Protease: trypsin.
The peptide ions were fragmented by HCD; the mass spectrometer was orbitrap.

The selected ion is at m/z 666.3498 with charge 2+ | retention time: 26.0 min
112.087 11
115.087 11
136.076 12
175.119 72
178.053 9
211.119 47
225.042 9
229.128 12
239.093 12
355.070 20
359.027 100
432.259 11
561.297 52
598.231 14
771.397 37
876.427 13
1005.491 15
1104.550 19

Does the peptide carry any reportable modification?
The answer is no.

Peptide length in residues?
The peptide is 12 residues long.

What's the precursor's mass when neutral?
The value is 1330.685 Da, the product of (m/z − 1.00728) and 2.

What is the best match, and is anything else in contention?
ARVESIDESVAR [99%]

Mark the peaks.
112.087 Imm-R-NH3; 175.119 y1; 211.119 b2-NH3; 229.128 y2-NH3; 432.259 y4; 561.297 y5; 771.397 b7; 1005.491 y9; 1104.550 y10

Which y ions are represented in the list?
y1, y4, y5, y9 and y10.

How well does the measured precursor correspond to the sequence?
The calculated m/z equals 666.3493; accordingly, the error equals +0.7 ppm.

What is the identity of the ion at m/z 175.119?
m/z 175.119 is y1: the last residue (R), charge 1+.